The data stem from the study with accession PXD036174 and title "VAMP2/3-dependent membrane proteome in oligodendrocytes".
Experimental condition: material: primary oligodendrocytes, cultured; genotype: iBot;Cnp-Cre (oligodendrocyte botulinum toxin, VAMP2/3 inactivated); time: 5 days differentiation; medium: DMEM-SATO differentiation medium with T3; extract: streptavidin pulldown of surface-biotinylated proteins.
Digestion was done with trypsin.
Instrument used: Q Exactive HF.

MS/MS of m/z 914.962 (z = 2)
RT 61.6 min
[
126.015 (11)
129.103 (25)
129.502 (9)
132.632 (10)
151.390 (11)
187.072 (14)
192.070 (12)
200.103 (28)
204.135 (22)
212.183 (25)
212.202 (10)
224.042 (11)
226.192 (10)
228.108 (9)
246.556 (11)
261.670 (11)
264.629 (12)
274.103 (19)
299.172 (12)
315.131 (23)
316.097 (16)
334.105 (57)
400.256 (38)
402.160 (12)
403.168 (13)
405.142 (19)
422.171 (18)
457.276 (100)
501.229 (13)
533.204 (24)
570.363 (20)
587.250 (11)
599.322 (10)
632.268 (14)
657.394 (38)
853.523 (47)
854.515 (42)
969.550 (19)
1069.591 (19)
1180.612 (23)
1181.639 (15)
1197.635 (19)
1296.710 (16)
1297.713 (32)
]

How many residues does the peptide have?
Residues: 18.

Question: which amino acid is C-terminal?
Lysine, i.e. K.

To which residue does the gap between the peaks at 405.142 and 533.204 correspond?
The separation is 128.062, consistent with glutamine (Q) at residue mass 128.059.

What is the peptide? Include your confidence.
MSDAQVQTDPVSIGPVGK (99%)

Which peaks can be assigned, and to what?
129.103 y1-H2O | 187.072 int DA | 200.103 int AQ | 204.135 y2 | 274.103 int SDA | 299.172 int AQV | 315.131 int DAQ | 316.097 b3-H2O | 334.105 b3 | 400.256 y4 | 402.160 int SDAQ | 405.142 b4 | 457.276 y5 | 533.204 b5 | 570.363 y6 | 599.322 y12^2+ | 632.268 b6 | 657.394 y7 | 853.523 y9 | 1069.591 y11 | 1180.612 y12-NH3 | 1197.635 y12 | 1296.710 y13

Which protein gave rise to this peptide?
Breast carcinoma-amplified sequence 1 homolog (Bcas1, Q80YN3), residues 614 to 631.

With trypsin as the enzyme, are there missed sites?
Missed cleavages: none.

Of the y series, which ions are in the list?
y2, y4, y5, y6, y7, y9, y11, y12 and y13.